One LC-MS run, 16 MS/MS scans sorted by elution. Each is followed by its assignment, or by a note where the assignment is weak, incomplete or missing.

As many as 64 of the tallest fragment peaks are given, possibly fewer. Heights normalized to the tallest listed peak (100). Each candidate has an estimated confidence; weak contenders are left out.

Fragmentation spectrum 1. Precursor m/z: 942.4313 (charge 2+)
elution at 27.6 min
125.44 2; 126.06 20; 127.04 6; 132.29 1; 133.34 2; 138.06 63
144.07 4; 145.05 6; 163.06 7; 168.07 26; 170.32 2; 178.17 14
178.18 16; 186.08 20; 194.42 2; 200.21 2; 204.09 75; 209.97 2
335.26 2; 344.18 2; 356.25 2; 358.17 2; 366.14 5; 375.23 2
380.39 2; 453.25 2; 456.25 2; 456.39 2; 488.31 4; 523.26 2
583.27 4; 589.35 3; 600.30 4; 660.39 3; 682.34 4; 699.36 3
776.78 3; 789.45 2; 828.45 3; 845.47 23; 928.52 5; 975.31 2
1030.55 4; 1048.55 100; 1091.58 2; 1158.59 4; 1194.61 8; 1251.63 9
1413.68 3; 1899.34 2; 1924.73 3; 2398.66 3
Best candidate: AN[+1038.3751]ATIEVK
Estimated confidence: strong, 90%
Modifications: an N-glycan of composition HexNAc2Hex3Fuc1 on N2
Chemical formula: C76H130N12O42
Bond coverage: 6 of 7
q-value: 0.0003
Precursor neutral mass: 1882.848 Da
Fragment matches: 1048.55: Y1, 204.09: HexNAc, 138.06: HexNAc fragment, 168.07: HexNAc-2H2O, 845.47: Y0, 186.08: HexNAc-H2O, 1251.63: Y2, 1194.61: Y1+Fuc, 366.14: HexHexNAc, 144.07: HexNAc fragment, 583.27: b6-NH3, 488.31: y4, 682.34: b7-NH3, 600.30: b6, 1413.68: Y3, 589.35: y5, 699.36: b7, 660.39: y6, 453.25: b5-H2O, 375.23: y3, 358.17: b4, 344.18: internal TIE

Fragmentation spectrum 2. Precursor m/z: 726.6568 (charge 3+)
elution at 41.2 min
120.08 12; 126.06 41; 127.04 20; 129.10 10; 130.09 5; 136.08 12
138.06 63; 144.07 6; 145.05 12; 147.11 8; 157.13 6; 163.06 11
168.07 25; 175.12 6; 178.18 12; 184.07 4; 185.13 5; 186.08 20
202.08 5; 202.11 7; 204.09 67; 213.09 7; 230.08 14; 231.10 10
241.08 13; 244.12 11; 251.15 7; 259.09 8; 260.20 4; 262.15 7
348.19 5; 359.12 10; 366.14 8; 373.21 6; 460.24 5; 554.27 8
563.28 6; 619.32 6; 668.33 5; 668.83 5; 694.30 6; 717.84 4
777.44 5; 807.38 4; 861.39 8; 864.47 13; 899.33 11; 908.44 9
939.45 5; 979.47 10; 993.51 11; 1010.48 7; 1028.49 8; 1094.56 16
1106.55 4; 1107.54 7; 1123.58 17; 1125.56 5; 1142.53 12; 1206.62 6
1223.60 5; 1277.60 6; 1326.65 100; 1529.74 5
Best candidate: LAYATIN[+1054.3700]DSR
Estimated confidence: strong, 90%
Modifications: an N-glycan of composition HexNAc2Hex4 on N7
Chemical formula: C88H144N16O47
Bond coverage: 5 of 9
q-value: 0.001
Precursor neutral mass: 2176.949 Da
Fragment matches: 1326.65: Y1, 204.09: HexNAc, 138.06: HexNAc fragment, 168.07: HexNAc-2H2O, 186.08: HexNAc-H2O, 1123.58: Y0, 230.08: internal ND, 136.08: imm. Y, 366.14: HexHexNAc, 262.15: y2, 1010.48: y9, 144.07: HexNAc fragment, 157.13: a2, 175.12: y1, 939.45: y8, 348.19: b3, 1529.74: Y2, 202.08: internal ND-CO, 185.13: b2

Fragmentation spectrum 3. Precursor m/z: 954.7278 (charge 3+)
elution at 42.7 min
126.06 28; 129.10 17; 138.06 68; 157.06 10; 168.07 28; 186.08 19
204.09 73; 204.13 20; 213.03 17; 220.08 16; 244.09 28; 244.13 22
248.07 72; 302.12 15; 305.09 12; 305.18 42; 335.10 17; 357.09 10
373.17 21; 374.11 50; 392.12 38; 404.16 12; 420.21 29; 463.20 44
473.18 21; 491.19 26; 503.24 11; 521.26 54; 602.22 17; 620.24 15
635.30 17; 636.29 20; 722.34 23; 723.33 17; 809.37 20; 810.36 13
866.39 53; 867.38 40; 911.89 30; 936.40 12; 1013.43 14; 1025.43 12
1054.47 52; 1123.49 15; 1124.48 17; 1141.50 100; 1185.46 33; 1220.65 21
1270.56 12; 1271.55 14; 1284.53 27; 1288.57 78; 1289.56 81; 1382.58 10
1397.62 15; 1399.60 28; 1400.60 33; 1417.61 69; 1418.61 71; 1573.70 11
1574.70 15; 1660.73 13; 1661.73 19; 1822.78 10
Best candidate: NSSHLVC[+57.0215]SAC[+57.0215]FGPC[+57.0215]AR, glycosylated (about 1038 Da of glycan, composition uncertain), taking the precursor as the M+1 isotope peak
Estimated confidence: strong, 90%
Precursor neutral mass: 2861.162 Da
Fragment matches: 204.09: HexNAc, 1418.61: b13 isotope, 1417.61: b13, 138.06: HexNAc fragment, 1185.46: y10, 911.89: Y0++, 168.07: HexNAc-2H2O, 1284.53: y11, 186.08: HexNAc-H2O, 1397.62: y12, 1013.43: Y1++, 1025.43: y9, 503.24: y4, 1822.78: Y0

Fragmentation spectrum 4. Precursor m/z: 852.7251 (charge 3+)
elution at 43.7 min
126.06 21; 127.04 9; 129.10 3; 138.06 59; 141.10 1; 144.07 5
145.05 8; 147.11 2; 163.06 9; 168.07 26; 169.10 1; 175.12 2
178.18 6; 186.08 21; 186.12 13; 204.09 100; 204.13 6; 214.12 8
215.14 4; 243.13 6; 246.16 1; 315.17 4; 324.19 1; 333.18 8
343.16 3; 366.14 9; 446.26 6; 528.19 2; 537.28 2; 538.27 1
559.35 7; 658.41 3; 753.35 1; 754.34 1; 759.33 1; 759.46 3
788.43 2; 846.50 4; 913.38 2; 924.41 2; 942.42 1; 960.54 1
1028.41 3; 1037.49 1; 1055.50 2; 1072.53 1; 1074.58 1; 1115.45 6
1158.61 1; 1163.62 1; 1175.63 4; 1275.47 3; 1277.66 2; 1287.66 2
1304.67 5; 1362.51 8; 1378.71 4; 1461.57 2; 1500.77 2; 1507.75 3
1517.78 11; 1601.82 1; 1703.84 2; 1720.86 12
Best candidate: NVETNNSTVLIEGK with an N-glycan of about 1038 Da, composition not settled
Estimated confidence: strong, 90%
Precursor neutral mass: 2555.153 Da
Fragment matches: 204.09: HexNAc, 138.06: HexNAc fragment, 168.07: HexNAc-2H2O, 186.08: HexNAc-H2O, 186.12: a2, 1720.86: Y1, 1517.78: Y0, 366.14: HexHexNAc, 333.18: y3, 214.12: b2, 559.35: y5, 243.13: internal IE, 204.13: y2, 446.26: y4, 144.07: HexNAc fragment, 1304.67: y12, 215.14: internal IE-CO, 315.17: a3, 846.50: y8, 1175.63: y11, 658.41: y6, 129.10: y1-H2O, 343.16: b3, 759.46: y7, 528.19: Hex2HexNAc, 1055.50: b10-NH3, 147.11: y1, 942.42: b9-NH3, 960.54: y9, 1074.58: y10, 1158.61: y11-NH3, 1072.53: b10, 759.33: b7

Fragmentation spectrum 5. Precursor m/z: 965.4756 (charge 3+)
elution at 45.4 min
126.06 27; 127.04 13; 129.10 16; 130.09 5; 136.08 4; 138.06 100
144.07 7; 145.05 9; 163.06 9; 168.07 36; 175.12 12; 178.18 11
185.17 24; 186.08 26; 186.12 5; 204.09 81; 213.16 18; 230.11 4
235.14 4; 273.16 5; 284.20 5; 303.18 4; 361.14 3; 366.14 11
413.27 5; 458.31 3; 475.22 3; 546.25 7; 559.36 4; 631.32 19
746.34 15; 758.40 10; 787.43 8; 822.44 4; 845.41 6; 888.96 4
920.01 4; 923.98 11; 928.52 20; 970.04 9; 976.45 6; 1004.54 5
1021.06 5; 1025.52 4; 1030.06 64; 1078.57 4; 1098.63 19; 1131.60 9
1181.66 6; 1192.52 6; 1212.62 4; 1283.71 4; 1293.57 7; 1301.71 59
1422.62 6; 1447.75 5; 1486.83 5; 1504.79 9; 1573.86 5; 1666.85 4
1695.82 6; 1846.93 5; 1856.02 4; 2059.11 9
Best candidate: IVASDSGKPSLN[+1038.3751]QTALVR
Estimated confidence: strong, 90%
Modifications: an N-glycan of composition HexNAc2Hex3Fuc1 on N12
Chemical formula: C119H204N26O56
Bond coverage: 6 of 17
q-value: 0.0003
Precursor neutral mass: 2893.405 Da
Fragment matches: 138.06: HexNAc fragment, 204.09: HexNAc, 1030.06: Y1++, 168.07: HexNAc-2H2O, 186.08: HexNAc-H2O, 185.17: a2, 928.52: Y0++, 1098.63: y10, 213.16: b2, 175.12: y1, 366.14: HexHexNAc, 758.40: b8, 1131.60: Y2++, 2059.11: Y1, 144.07: HexNAc fragment, 273.16: internal SGK, 186.12: internal GK, 284.20: b3, 230.11: internal QT, 559.36: y5, 822.44: y16++, 1212.62: Y3++, 1856.02: Y0, 361.14: internal ASDS, 458.31: y4

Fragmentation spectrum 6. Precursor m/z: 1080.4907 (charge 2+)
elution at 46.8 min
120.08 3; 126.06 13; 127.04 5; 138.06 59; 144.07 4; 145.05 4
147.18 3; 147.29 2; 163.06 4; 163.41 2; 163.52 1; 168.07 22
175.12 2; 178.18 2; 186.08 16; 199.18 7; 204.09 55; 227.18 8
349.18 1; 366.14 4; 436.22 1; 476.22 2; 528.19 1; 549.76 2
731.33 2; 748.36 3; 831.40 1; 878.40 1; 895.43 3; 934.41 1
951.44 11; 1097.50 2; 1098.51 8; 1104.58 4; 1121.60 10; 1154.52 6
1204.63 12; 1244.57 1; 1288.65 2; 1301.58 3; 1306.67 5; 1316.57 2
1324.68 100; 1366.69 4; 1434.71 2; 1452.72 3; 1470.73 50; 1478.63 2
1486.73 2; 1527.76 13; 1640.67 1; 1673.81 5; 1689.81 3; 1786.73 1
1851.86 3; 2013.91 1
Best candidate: LLFPTN[+1038.3751]SSSR
Estimated confidence: strong, 90%
Modifications: an N-glycan of composition HexNAc2Hex3Fuc1 on N6
Chemical formula: C89H146N16O45
Bond coverage: 5 of 9
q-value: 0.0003
Precursor neutral mass: 2158.967 Da
Fragment matches: 1324.68: Y1, 138.06: HexNAc fragment, 204.09: HexNAc, 1470.73: Y1+Fuc, 168.07: HexNAc-2H2O, 186.08: HexNAc-H2O, 1527.76: Y2, 1121.60: Y0, 227.18: b2, 199.18: a2, 1673.81: Y2+Fuc, 144.07: HexNAc fragment, 366.14: HexHexNAc, 1689.81: Y3, 1851.86: Y4, 120.08: imm. F, 748.36: y7, 895.43: y8, 175.12: y1, 731.33: y7-NH3, 2013.91: Y5, 436.22: y4, 878.40: y8-NH3, 528.19: Hex2HexNAc, 349.18: y3

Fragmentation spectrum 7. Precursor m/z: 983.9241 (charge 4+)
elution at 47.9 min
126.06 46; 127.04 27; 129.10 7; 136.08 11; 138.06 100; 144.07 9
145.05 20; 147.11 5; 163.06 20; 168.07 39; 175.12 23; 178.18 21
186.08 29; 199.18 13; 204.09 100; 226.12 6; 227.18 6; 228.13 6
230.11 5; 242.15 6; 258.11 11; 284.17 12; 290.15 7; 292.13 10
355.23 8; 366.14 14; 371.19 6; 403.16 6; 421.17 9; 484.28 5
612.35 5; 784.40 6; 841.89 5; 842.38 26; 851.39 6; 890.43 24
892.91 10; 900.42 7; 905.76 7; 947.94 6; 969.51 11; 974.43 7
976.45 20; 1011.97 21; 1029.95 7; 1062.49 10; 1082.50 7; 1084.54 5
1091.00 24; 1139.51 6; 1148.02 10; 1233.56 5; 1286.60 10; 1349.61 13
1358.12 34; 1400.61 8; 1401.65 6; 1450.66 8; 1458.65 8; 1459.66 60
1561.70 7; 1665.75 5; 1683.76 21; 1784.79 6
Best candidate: IGSYN[+1216.4229]GTAGDSLSYHQGRPFSTEDR as its M+1 isotope
Estimated confidence: strong, 90%
Modifications: an N-glycan of composition HexNAc2Hex5 on N5
Chemical formula: C161H247N37O77
Bond coverage: 10 of 24
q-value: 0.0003
Precursor neutral mass: 3931.667 Da (M+1 peak)
Fragment matches: 138.06: HexNAc fragment, 204.09: HexNAc, 1459.66: Y1++, 168.07: HexNAc-2H2O, 1358.12: Y0++, 186.08: HexNAc-H2O, 1091.00: y20++, 890.43: y15++, 175.12: y1, 1011.97: y18++, 976.45: y17++, 366.14: HexHexNAc, 136.08: imm. Y, 1062.49: y19++, 1148.02: y21++, 144.07: HexNAc fragment, 290.15: y2, 1561.70: y13-H2O, 905.76: Y0+++, 851.39: y7, 947.94: y16++, 1139.51: y21-NH3++, 230.11: internal GTA

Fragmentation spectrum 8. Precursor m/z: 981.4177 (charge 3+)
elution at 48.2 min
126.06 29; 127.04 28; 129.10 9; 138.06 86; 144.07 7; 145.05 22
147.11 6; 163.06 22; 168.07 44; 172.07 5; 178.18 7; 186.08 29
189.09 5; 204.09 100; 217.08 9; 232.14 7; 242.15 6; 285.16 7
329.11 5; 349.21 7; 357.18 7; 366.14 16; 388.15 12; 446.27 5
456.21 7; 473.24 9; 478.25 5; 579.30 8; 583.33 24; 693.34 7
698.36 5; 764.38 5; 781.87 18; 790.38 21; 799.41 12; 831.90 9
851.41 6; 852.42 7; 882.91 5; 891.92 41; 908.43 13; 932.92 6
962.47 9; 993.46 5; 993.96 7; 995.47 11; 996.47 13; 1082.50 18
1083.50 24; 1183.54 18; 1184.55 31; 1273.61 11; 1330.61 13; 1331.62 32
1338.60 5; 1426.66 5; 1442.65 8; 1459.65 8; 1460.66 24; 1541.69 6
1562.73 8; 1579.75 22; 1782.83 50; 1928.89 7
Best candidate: IQDFN[+1362.4808]YTDHTLGR
Estimated confidence: strong, 90%
Modifications: an N-glycan of composition HexNAc2Hex5Fuc1 on N5
Chemical formula: C121H188N22O62
Bond coverage: 8 of 12
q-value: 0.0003
Precursor neutral mass: 2941.231 Da
Fragment matches: 204.09: HexNAc, 138.06: HexNAc fragment, 1782.83: Y1, 168.07: HexNAc-2H2O, 891.92: Y1++, 186.08: HexNAc-H2O, 583.33: y5, 1579.75: Y0, 790.38: Y0++, 366.14: HexHexNAc, 1330.61: b11-H2O, 799.41: y7, 217.08: internal TD, 962.47: y8, 1928.89: Y1+Fuc, 993.96: Y2++ isotope, 357.18: b3, 232.14: y2, 144.07: HexNAc fragment, 242.15: b2, 189.09: internal TD-CO, 698.36: y6, 993.46: Y2++, 446.27: y4, 1338.60: y11

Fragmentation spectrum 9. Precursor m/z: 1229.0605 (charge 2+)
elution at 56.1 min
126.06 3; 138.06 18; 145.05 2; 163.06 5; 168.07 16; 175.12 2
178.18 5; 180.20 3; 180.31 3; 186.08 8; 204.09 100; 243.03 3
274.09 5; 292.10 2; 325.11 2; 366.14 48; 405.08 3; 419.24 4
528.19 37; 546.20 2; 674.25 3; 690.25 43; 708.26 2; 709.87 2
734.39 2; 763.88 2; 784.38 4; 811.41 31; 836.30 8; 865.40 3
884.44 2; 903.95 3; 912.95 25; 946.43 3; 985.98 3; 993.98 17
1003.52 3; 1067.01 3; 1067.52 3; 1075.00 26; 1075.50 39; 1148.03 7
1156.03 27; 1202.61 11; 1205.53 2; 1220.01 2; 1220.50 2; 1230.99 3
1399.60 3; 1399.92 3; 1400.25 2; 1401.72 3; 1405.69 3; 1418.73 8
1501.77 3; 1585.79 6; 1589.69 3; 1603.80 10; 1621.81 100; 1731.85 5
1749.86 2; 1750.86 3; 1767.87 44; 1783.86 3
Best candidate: ELLSNQSEVMLR, glycosylated (about 1038 Da of glycan, composition uncertain)
Estimated confidence: strong, 90%
Precursor neutral mass: 2456.106 Da
Fragment matches: 204.09: HexNAc, 1621.81: Y1, 366.14: HexHexNAc, 1767.87: Y1+Fuc, 1075.50: Y4++ isotope, 528.19: Hex2HexNAc, 811.41: Y1++, 1156.03: Y5++, 1075.00: Y4++, 912.95: Y2++, 138.06: HexNAc fragment, 993.98: Y3++, 168.07: HexNAc-2H2O, 186.08: HexNAc-H2O, 1418.73: Y0, 419.24: y3, 985.98: Y2+Fuc++, 734.39: y6, 709.87: Y0++, 175.12: y1, 884.44: Y1+Fuc++

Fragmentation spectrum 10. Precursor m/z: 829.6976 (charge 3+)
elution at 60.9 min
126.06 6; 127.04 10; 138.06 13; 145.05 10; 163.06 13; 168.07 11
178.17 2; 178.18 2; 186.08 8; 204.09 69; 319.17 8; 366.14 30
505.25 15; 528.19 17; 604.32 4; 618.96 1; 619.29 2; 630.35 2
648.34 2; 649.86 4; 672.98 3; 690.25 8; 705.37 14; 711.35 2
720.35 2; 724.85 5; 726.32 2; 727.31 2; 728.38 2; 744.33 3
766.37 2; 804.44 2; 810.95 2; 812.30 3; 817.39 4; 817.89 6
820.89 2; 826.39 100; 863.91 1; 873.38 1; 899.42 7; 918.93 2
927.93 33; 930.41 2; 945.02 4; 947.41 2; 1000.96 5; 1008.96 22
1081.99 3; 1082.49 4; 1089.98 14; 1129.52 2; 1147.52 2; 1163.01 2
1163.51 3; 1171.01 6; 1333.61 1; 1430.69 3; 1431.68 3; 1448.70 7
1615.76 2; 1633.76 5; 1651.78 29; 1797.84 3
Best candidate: ETWNN[+1038.3751]VTVWGSR
Estimated confidence: strong, 90%
Modifications: an N-glycan of composition HexNAc2Hex3Fuc1 on N5
Chemical formula: C104H159N21O49
Bond coverage: 5 of 11
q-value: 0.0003
Precursor neutral mass: 2486.071 Da
Fragment matches: 826.39: Y1++, 204.09: HexNAc, 927.93: Y2++, 366.14: HexHexNAc, 1651.78: Y1, 1008.96: Y3++, 528.19: Hex2HexNAc, 505.25: y4, 1089.98: Y4++, 705.37: y6, 138.06: HexNAc fragment, 168.07: HexNAc-2H2O, 319.17: y3, 186.08: HexNAc-H2O, 1448.70: Y0, 899.42: Y1+Fuc++, 1171.01: Y5++, 724.85: Y0++, 1000.96: Y2+Fuc++, 604.32: y5, 1797.84: Y1+Fuc, 672.98: Y3+++, 744.33: b6, 619.29: Y2+++ isotope, 804.44: y7, 727.31: b6-NH3, 726.32: b6-H2O, 618.96: Y2+++

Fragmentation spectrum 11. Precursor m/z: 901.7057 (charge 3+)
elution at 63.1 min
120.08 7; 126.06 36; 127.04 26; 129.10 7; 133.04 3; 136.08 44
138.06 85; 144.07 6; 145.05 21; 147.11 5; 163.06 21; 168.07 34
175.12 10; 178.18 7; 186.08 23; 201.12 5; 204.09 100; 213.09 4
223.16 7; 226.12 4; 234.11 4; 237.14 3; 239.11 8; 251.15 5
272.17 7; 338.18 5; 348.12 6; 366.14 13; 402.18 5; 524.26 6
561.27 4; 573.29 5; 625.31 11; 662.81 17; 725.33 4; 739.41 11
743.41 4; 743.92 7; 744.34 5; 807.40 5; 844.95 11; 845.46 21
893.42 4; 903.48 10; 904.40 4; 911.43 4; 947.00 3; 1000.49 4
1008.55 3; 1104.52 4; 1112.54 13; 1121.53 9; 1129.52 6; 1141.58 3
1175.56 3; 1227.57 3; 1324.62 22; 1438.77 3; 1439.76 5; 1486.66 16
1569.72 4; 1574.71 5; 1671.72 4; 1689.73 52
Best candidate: DSYPDGNITWYR with an N-glycan of about 1216 Da, composition not settled
Estimated confidence: strong, 90%
Precursor neutral mass: 2702.095 Da
Fragment matches: 204.09: HexNAc, 138.06: HexNAc fragment, 1689.73: Y1, 136.08: imm. Y, 168.07: HexNAc-2H2O, 186.08: HexNAc-H2O, 1486.66: Y0, 366.14: HexHexNAc, 625.31: y4, 175.12: y1, 1121.53: y9, 144.07: HexNAc fragment, 348.12: b3-H2O, 524.26: y3, 338.18: y2, 561.27: y9++, 213.09: internal PD, 1104.52: y9-NH3

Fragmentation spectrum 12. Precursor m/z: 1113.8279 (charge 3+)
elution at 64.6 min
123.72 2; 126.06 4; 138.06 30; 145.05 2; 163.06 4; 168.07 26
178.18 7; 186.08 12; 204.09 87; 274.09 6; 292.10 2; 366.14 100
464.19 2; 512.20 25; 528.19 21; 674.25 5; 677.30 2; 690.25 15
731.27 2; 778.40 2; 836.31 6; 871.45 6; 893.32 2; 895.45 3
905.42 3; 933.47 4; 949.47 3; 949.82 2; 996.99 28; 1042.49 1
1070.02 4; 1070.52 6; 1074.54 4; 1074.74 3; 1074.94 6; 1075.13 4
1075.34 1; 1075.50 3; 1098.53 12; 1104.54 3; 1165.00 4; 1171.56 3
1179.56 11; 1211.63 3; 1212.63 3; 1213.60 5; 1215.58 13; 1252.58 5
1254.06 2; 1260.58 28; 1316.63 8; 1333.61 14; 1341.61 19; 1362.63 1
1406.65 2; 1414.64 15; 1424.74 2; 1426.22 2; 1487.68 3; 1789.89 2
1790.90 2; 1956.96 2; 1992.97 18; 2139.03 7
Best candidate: FLNVTPNVEVNVEC[+57.0215]R with an N-glycan of about 1550 Da, composition not settled
Estimated confidence: strong, 90%
Precursor neutral mass: 3338.462 Da
Fragment matches: 366.14: HexHexNAc, 204.09: HexNAc, 138.06: HexNAc fragment, 996.99: Y1++, 1260.58: Y4++, 168.07: HexNAc-2H2O, 512.20: HexHexNAcFuc, 528.19: Hex2HexNAc, 1341.61: Y5++, 1992.97: Y1, 1215.58: y10, 186.08: HexNAc-H2O, 1098.53: Y2++, 1179.56: Y3++, 1316.63: y11, 2139.03: Y1+Fuc, 1070.52: Y1+Fuc++ isotope, 1070.02: Y1+Fuc++, 895.45: Y0++, 1171.56: Y2+Fuc++, 905.42: y7, 1790.90: Y0 isotope, 677.30: y5, 1789.89: Y0, 464.19: y3

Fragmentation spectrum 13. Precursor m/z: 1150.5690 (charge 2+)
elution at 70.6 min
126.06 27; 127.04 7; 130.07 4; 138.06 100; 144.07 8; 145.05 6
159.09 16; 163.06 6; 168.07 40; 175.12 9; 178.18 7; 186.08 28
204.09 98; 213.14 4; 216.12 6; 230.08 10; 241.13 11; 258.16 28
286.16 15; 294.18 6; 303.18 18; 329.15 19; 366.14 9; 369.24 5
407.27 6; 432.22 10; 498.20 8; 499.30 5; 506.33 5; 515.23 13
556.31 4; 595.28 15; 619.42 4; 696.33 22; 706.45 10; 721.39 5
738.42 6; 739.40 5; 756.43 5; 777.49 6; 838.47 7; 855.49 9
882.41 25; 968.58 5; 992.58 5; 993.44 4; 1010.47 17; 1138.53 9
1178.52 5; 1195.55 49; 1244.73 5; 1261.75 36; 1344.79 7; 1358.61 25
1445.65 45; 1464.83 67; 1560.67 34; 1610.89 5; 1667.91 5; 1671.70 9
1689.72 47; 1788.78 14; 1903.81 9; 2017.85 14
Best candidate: LGVTN[+1038.3751]ASLVLFK
Estimated confidence: strong, 90%
Modifications: an N-glycan of composition HexNAc2Hex3Fuc1 on N5
Chemical formula: C99H166N16O45
Bond coverage: 7 of 11
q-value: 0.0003
Species: Mus musculus
Precursor neutral mass: 2299.123 Da
Fragment matches: 138.06: HexNAc fragment, 204.09: HexNAc, 1464.83: Y1, 168.07: HexNAc-2H2O, 1261.75: Y0, 186.08: HexNAc-H2O, 706.45: y6, 366.14: HexHexNAc, 855.49: b9, 144.07: HexNAc fragment, 838.47: b9-NH3, 777.49: y7, 407.27: y3, 738.42: b8-H2O, 294.18: y2, 506.33: y4, 756.43: b8, 1667.91: Y2, 992.58: y9, 739.40: b8-NH3, 1610.89: Y1+Fuc, 968.58: b10, 556.31: b6, 619.42: y5

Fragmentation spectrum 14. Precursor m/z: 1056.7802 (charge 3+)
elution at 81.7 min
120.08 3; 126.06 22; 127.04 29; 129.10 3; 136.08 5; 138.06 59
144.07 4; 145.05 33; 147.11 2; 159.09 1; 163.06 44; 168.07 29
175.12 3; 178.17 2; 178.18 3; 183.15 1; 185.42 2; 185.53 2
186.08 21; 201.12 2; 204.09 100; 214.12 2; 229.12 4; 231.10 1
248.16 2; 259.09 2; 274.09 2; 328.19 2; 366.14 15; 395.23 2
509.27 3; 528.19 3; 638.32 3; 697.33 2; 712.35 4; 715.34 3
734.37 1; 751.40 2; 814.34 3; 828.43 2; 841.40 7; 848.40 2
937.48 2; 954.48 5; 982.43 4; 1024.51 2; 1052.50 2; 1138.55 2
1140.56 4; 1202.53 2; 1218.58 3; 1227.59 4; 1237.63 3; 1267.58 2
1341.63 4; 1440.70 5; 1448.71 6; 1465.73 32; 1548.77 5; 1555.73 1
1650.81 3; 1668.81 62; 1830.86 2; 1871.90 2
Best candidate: IDVNSWIEN[+1702.5813]FTK
Estimated confidence: strong, 90%
Modifications: an N-glycan of composition HexNAc2Hex8 on N9
Chemical formula: C131H206N18O71
Bond coverage: 10 of 11
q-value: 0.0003
Precursor neutral mass: 3167.319 Da
Fragment matches: 204.09: HexNAc, 1668.81: Y1, 138.06: HexNAc fragment, 1465.73: Y0, 168.07: HexNAc-2H2O, 186.08: HexNAc-H2O, 366.14: HexHexNAc, 229.12: b2, 144.07: HexNAc fragment, 1218.58: b10, 715.34: b6, 129.10: y1-H2O, 528.19: Hex2HexNAc, 120.08: imm. F, 1237.63: y10, 509.27: y4, 638.32: y5, 201.12: a2, 1138.55: y9, 248.16: y2, 697.33: b6-H2O, 1024.51: y8, 751.40: y6, 937.48: y7, 147.11: y1, 828.43: b7, 328.19: b3, 395.23: y3, 214.12: internal VN, 1871.90: Y2, 159.09: imm. W, 734.37: y6-NH3

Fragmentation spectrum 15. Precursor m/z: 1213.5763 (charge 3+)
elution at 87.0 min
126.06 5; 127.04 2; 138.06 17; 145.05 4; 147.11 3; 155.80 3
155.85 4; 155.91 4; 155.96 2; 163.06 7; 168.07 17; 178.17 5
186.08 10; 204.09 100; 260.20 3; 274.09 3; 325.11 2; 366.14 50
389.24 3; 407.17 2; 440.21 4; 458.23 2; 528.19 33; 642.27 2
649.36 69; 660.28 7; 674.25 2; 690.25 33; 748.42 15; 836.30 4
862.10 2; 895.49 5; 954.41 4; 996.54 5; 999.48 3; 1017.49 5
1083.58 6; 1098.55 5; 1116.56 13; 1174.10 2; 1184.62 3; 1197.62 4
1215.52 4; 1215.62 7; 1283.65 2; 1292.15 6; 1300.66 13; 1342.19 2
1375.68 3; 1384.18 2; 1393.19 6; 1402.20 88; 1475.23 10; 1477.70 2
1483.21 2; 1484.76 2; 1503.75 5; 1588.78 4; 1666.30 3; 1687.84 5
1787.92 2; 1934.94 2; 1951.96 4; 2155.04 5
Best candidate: EQTVSDPFLVVSNTSTFVPYEIK, glycosylated (about 1038 Da of glycan, composition uncertain)
Estimated confidence: strong, 90%
Precursor neutral mass: 3637.707 Da
Fragment matches: 204.09: HexNAc, 1402.20: Y1++, 649.36: y5, 366.14: HexHexNAc, 528.19: Hex2HexNAc, 168.07: HexNAc-2H2O, 138.06: HexNAc fragment, 748.42: y6, 1300.66: Y0++, 1116.56: b10, 186.08: HexNAc-H2O, 1475.23: Y1+Fuc++, 1215.62: b11, 660.28: b6, 1083.58: y9, 1098.55: b10-H2O, 996.54: y8, 1017.49: b9, 895.49: y7, 1503.75: Y2++, 440.21: b4-H2O, 1951.96: b18, 1197.62: b11-H2O, 389.24: y3, 260.20: y2, 999.48: b9-H2O, 1184.62: y10, 147.11: y1, 1484.76: y13, 1934.94: b18-NH3, 458.23: b4, 642.27: b6-H2O

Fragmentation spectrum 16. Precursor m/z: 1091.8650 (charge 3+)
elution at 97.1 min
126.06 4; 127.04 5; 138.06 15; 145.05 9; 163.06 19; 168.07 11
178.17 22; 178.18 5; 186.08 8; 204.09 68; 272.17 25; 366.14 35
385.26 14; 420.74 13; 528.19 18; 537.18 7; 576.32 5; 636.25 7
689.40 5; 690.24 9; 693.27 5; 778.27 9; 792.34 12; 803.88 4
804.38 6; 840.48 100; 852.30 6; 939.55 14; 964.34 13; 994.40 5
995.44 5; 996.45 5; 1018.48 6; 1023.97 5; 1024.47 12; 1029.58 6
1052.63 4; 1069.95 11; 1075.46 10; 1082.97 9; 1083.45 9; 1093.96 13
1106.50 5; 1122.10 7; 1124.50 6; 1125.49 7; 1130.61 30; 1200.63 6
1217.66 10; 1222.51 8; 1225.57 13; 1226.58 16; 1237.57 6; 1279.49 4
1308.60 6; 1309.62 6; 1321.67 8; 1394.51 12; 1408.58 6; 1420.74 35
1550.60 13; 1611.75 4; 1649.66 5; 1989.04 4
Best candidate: unassigned
Precursor neutral mass: 3272.573 Da

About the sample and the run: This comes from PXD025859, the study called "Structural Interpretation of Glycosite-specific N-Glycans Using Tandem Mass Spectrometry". Conditions of this sample: organism: Mus musculus; material: brain; treatment: hexosaminidase. Proteins were subjected to digestion with trypsin. These are HCD spectra acquired on Orbitrap Fusion Lumos.